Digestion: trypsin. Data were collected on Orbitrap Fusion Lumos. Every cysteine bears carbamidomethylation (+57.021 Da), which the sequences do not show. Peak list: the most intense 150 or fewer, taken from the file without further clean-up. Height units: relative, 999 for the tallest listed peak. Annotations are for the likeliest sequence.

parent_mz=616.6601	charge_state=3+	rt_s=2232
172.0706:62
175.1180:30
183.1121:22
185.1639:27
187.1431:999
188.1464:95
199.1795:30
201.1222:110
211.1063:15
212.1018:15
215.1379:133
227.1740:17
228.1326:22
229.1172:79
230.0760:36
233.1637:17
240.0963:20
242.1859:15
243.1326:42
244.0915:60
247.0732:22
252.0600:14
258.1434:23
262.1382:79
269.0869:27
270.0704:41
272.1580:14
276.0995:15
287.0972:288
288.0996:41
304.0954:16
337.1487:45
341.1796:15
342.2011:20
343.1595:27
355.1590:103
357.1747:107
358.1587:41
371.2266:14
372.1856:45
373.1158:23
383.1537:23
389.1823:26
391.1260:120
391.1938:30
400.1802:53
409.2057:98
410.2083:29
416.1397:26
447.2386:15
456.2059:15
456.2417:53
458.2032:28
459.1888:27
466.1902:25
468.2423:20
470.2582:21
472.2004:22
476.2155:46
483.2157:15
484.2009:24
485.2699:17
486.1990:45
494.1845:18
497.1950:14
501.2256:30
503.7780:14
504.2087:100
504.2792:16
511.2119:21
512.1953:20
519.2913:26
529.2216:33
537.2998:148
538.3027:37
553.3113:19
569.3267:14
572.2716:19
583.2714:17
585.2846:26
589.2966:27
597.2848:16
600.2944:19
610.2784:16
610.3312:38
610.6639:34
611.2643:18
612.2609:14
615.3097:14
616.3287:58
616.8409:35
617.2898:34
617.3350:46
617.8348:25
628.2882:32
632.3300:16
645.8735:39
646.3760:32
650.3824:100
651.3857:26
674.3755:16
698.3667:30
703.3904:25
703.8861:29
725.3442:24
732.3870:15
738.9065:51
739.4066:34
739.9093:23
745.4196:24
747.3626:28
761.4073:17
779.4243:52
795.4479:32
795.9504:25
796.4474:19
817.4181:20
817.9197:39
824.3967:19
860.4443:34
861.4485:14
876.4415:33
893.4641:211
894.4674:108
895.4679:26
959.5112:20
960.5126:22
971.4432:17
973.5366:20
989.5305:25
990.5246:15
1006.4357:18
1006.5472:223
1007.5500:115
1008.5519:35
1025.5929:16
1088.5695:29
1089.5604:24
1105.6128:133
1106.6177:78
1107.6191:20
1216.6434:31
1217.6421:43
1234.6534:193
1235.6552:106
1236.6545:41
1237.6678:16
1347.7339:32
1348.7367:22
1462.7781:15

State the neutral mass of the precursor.
Taking the proton mass 1.00728 off the m/z and then multiplying by 3 gives 1846.958 Da.

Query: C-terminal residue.
K (lysine).

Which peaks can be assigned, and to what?
a2	187.1431
internal-GND	287.0972
y8	1006.5472
y7	893.4641
y10	1234.6534
y4	537.2998
b2	215.1379
y9	1105.6128
y8 M+1	1007.5500
internal-DI-CO	201.1222
y7 M+1	894.4674
internal-INE	357.1747
y10 M+1	1235.6552
y5	650.3824
y3	409.2057
a2 M+1	188.1464
y2	262.1382
internal-DI	229.1172
y9 M+1	1106.6177
internal-GN	172.0706
internal-NE	244.0915
internal-EVIN	456.2417
internal-LGND	400.1802
y6	779.4243
y10-NH3	1217.6421
internal-IE	243.1326
y10 M+2	1236.6545
internal-DIE	358.1587
internal-GND M+1	288.0996
y14(2+) M+1	817.9197
y4 M+1	538.3027
internal-ND	230.0760
y8 M+2	1008.5519
y7-NH3	876.4415
y11	1347.7339
y10-H2O	1216.6434
y3-H2O	391.1938
b5	501.2256
y3 M+1	410.2083
internal-NDI	343.1595
y4-H2O	519.2913
y5 M+1	651.3857
y7 M+2	895.4679
y8-NH3	989.5305
b7-H2O	725.3442
b5-NH3	484.2009
internal-IN	228.1326
internal-NDIE	472.2004
y11 M+1	1348.7367
internal-INEI	470.2582
internal-IEV	342.2011
y14(2+)	817.4181
y9 M+2	1107.6191
y9(2+)	553.3113
b8-H2O	824.3967
y6-H2O	761.4073
internal-NEIK	485.2699
y11(2+)	674.3755
b6-NH3	597.2848
y10 M+3	1237.6678
internal-IKFD	504.2792
y12	1462.7781
b5-H2O	483.2157
internal-IK	242.1859
y7(2+)	447.2386
y8(2+)	503.7780
b3	272.1580
internal-EIK	371.2266

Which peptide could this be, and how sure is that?
TLGNDIEVINEIKFDK
How sure: confident, 99%

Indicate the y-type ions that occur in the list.
y2, y3, y4, y5, y6, y7, y8, y9, y10, y11, y12 and y14.

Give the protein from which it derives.
Uncharacterized protein (Fjoh_3640, A5FDS1), residues 170 to 185.

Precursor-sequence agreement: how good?
Against the calculated m/z of 616.6632, the error is -5.0 ppm.